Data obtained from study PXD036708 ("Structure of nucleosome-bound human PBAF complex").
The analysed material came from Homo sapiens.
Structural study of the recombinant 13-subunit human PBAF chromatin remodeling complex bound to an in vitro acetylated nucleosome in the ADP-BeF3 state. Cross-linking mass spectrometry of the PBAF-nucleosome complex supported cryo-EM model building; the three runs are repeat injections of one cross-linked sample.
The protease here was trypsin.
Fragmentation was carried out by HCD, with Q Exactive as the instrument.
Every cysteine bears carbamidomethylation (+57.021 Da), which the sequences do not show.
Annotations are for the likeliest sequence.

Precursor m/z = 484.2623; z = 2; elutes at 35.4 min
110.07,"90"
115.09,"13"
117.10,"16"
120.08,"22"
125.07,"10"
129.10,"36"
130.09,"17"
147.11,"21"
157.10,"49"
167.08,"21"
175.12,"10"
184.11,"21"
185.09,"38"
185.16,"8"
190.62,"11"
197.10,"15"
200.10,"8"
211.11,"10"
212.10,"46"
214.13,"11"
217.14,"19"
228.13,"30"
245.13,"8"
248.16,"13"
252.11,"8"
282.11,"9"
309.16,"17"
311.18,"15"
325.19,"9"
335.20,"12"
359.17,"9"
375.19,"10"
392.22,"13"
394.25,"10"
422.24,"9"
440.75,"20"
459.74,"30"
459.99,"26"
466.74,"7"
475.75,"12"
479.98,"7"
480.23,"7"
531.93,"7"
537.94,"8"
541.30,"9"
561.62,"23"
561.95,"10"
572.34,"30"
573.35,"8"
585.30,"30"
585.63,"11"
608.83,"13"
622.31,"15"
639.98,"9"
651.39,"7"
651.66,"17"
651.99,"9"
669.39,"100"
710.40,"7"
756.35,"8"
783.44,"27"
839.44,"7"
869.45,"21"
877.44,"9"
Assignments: 147.11 [y1], 248.16 [y2], 572.34 [y5], 669.39 [y6], 335.20 [y6 2+], 783.44 [y7], 392.22 [y7 2+], 440.75 [y8 2+], 185.09 [b2], 129.10 [y1-H2O], 130.09 [y1-NH3], 651.39 [y6-H2O], 167.08 [b2-H2O], 282.11 [b3-NH3], 157.10 [a2], 475.75 [precursor-NH3 2+], 309.16 [PNP internal], 325.19 [PNL internal], 422.24 [PPNL internal]
Putative IDs:
- SPNPPNLTK (confidence 99%)
Chemical formula: C42H70N12O14
Calculated monoisotopic mass: 966.5134 Da
Cleavages seen: 6 of 8
Organism: Homo sapiens
Precursor neutral mass: 966.510 Da
Specificity: one end was not made by the enzyme